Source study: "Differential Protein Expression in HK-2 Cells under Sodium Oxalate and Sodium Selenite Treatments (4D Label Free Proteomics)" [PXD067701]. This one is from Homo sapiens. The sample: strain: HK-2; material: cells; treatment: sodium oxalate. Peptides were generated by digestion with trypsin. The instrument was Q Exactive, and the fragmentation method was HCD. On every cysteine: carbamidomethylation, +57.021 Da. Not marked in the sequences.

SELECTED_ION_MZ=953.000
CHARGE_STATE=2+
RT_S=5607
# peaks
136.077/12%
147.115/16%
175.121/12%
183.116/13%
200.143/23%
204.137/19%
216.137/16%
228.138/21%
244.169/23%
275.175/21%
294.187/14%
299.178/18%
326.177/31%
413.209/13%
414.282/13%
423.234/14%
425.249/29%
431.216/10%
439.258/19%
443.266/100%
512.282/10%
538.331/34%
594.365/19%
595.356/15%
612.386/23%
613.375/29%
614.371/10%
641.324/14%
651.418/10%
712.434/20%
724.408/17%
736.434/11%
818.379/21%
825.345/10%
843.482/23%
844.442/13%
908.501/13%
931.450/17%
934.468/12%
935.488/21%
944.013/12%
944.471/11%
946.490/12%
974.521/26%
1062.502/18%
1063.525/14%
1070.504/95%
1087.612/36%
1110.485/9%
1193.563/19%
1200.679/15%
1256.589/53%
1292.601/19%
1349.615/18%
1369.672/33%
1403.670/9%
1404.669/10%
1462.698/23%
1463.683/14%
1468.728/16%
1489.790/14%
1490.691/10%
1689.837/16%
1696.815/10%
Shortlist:
- SKAECEILMMVGLPAAGK (confident, 99%)
Molecular formula: C81H141N21O25S3
Calculated mass: 1903.9570 Da
Backbone bonds with an ion: 13 of 17
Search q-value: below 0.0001
Protein match: Heterogeneous nuclear ribonucleoprotein U-like protein 1 (HNRNPUL1, Q9BUJ2)
Protein's organism: Homo sapiens
Measured neutral mass: 1903.985 Da
Order taken from the database: S1-K2, A3-E4, C5-E6, P14-A15
What each peak is:
mz,ion
443.266,y5
1087.612,y11
613.375,y7
974.521,y10
843.482,y9
1462.698,b13
818.379,b7
275.175,y3
712.434,y8
1292.601,b11
1193.563,b10
204.137,y2
1062.502,b9
1349.615,b12
931.450,b8
147.115,y1
216.137,b2
1689.837,y16
1200.679,y12
1489.790,y14
944.471,prec-NH3²⁺